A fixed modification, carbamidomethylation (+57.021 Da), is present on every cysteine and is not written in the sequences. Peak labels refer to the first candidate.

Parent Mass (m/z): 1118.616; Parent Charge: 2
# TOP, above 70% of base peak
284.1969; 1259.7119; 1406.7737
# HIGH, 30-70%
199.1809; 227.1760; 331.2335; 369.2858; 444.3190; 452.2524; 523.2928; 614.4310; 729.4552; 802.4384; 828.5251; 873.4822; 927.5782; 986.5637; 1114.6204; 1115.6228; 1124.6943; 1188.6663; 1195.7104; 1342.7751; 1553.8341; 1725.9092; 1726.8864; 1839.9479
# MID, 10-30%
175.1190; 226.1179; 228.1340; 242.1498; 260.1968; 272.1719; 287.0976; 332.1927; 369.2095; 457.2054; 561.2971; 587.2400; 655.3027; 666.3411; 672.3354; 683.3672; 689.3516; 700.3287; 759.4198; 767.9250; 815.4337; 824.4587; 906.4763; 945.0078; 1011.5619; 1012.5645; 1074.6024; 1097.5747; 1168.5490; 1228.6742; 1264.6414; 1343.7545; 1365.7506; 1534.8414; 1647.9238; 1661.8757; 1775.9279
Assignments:
260.1968: y2
331.2335: y3
444.3190: y4
614.4310: y6
729.4552: y7
828.5251: y8
927.5782: y9
1074.6024: y10
1188.6663: y11
1259.7119: y12
1406.7737: y13
1553.8341: y14
1725.9092: y16
1839.9479: y17
227.1760: b2
284.1969: b3
683.3672: b7
1195.7104: y12-64
1342.7751: y13-64
1775.9279: y17-64
666.3411: b7-17
199.1809: a2
228.1340: internal-IN
287.0976: internal-NGD
Proposed peptide: IIGINGDFFANM(+15.99)VVDAVLAIK, 0.99
Modified residues: oxidation on M12 | Monoisotopic mass: 2235.1973 Da | Share of listed intensity explained: 49% | Bond coverage: 16 of 20 | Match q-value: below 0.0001 | Protein match: T-complex protein 1 subunit alpha (TCP1, P17987) | Taxon: Homo sapiens | Measured neutral mass: 2235.217 Da

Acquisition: Organism of origin: Homo sapiens. Conditions of this sample: material: anti-Flag immunoprecipitate from whole-cell lysate; extract: Flag affinity pull-down, SDS-PAGE gel bands. Peptides were produced with trypsin as the protease. MS/MS on Q Exactive HF, fragmentation by HCD.